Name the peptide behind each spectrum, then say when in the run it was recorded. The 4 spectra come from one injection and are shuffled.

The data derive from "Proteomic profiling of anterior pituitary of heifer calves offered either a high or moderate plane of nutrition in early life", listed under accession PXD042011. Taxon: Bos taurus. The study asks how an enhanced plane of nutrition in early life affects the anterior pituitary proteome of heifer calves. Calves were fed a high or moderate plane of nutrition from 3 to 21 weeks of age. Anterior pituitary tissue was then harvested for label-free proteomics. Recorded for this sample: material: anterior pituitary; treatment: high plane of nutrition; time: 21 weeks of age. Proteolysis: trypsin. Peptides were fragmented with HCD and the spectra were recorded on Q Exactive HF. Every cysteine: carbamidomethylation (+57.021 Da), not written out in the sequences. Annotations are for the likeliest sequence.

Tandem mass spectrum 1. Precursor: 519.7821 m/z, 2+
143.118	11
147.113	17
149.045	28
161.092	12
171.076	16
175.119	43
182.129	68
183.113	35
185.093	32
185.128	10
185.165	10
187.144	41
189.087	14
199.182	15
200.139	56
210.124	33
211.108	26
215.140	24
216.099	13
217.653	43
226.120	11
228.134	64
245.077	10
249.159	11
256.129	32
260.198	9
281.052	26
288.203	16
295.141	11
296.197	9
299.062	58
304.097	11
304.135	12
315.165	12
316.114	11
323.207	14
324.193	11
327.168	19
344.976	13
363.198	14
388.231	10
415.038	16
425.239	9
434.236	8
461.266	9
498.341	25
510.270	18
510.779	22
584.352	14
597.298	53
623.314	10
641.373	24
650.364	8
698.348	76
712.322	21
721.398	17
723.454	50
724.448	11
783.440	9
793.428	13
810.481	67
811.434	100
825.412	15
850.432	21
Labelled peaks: [(175.119, "y1 +R"), (363.198, "y3 +ST"), (510.270, "y4 +F"), (597.298, "y5 +S"), (698.348, "y6 +T"), (811.434, "y7 +I"), (228.134, "b2 +QV"), (210.124, "b2-H2O"), (211.108, "b2-NH3"), (323.207, "b3-H2O"), (324.193, "b3-NH3"), (425.239, "b4-NH3"), (200.139, "a2"), (510.779, "p-H2O(2+)")]
Possible peptides: {"QVITSFSTR": "99%"}
Eluted at 31.1 min

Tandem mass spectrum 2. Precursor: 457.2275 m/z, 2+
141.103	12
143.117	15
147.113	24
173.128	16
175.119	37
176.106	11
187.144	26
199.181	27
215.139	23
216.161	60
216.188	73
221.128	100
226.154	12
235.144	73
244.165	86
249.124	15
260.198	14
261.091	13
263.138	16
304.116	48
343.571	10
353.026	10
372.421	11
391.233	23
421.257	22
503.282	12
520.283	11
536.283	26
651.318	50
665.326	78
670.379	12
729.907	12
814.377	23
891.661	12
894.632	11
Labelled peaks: [(147.113, "y1 +K"), (244.165, "y2 +P"), (391.233, "y3 +F"), (651.318, "y5 +ME"), (814.377, "y6 +Y"), (263.138, "b2 +VY"), (226.154, "y2-H2O"), (235.144, "a2")]
Possible peptides: {"VYMEFPK": "99%"}
Eluted at 45.0 min

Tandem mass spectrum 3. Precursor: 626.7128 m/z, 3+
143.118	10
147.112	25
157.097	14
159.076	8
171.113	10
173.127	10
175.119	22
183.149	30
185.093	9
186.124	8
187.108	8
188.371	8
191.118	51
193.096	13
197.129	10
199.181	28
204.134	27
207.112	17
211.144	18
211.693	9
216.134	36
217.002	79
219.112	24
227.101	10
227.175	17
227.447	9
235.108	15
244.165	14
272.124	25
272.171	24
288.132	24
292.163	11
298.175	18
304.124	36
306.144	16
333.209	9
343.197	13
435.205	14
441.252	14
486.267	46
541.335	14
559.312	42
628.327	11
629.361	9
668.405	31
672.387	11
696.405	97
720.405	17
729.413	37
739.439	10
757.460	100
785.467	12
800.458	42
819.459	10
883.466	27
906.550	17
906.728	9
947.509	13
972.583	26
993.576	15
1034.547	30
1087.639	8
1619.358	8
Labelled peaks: [(147.112, "y1 +K"), (204.134, "y2 +G"), (757.460, "y7"), (972.583, "y9 +SK"), (486.267, "b4"), (292.163, "b5(2+) +P"), (696.405, "b6 +I"), (906.550, "b8 +PI"), (993.576, "b9 +S"), (186.124, "y2-H2O"), (187.108, "y2-NH3"), (668.405, "a6"), (298.175, "int. PIS"), (441.252, "int. PPVF")]
Possible peptides: {"DRTIPIPISKPPVFIGK": "99%"}
Likely also present: AFSFAGLPESVK (2+), giving b2 219.112, b3 306.144, y6 672.387, y7 729.413, y10 1034.547
Eluted at 69.3 min

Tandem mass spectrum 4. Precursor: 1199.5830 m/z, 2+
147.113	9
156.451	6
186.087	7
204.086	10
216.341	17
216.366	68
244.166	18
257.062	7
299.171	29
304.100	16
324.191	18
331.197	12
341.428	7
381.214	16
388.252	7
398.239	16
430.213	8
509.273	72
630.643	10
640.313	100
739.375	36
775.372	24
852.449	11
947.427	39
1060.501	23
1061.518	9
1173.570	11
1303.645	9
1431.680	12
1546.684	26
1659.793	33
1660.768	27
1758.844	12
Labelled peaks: [(147.113, "y1 +K"), (244.166, "y2 +P"), (331.197, "y3 +S"), (775.372, "y7"), (947.427, "y9 +GD"), (1060.501, "y10 +L"), (1173.570, "y11 +L"), (1431.680, "y13 +EE"), (1546.684, "y14 +D"), (1659.793, "y15 +I"), (1758.844, "y16 +V"), (324.191, "b3 +[Gln->pyro-Glu]-QVL"), (381.214, "b4 +G"), (509.273, "b5 +Q"), (640.313, "b6 +M"), (739.375, "b7 +V"), (852.449, "b8 +I"), (186.087, "int. GQ"), (299.171, "int. LGQ"), (398.239, "int. VLGQ"), (430.213, "int. LGQM")]
Possible peptides: {"[Gln->pyro-Glu]-QVLGQMVIDEELLGDGHSYSPK": "99%"}
Eluted at 96.2 min